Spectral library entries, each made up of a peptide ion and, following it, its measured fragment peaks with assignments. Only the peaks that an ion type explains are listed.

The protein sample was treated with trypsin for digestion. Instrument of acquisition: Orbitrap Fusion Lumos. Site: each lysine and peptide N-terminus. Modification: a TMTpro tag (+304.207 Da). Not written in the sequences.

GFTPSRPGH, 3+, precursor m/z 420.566
mass=110.071, height=21 immonium H
mass=120.081, height=29 immonium F
mass=156.077, height=14 y1
mass=213.098, height=3 y2
mass=244.140, height=3 int(SR)
mass=305.215, height=6 intact tag
mass=310.151, height=22 y3
mass=325.672, height=29 y6^2+
mass=341.194, height=17 int(PSR)
mass=362.236, height=96 b1
mass=481.309, height=47 a2
mass=495.266, height=8 int(PSRPG)
mass=509.304, height=87 b2
mass=552.809, height=9 b8^2+
mass=553.283, height=39 y5
mass=592.341, height=5 b3-18
mass=610.350, height=15 b3
mass=632.328, height=6 y6-18
mass=633.311, height=4 y6-17
mass=650.337, height=100 y6
mass=751.385, height=9 y7
Confidence: very high

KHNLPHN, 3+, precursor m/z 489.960
mass=110.071, height=16 immonium H
mass=252.109, height=8 y2-18
mass=270.120, height=21 y2
mass=350.145, height=7 y3-17
mass=367.172, height=37 y3
mass=369.262, height=11 b1^2+
mass=437.791, height=47 b2^2+
mass=494.813, height=100 b3^2+
mass=551.354, height=61 b4^2+
Confidence: very high

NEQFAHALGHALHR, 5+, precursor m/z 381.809
mass=110.071, height=96 immonium H
mass=120.081, height=39 immonium F
mass=175.119, height=44 y1
mass=181.108, height=17 int(AH-28)
mass=209.103, height=47 int(AH)
mass=305.214, height=47 intact tag
mass=312.177, height=33 y2
mass=317.182, height=29 y5^2+
mass=337.857, height=63 y9^3+
mass=345.693, height=31 y6^2+
mass=361.536, height=34 y10^3+
mass=402.235, height=19 y7^2+
mass=419.257, height=84 b1
mass=425.261, height=64 y3
mass=437.753, height=47 y8^2+
mass=496.298, height=100 y4
mass=506.283, height=30 y9^2+
mass=530.290, height=14 b2-18
mass=548.299, height=29 b2
mass=633.357, height=11 y5
mass=690.378, height=31 y6
mass=803.461, height=22 y7
mass=874.499, height=16 y8
Confidence: very high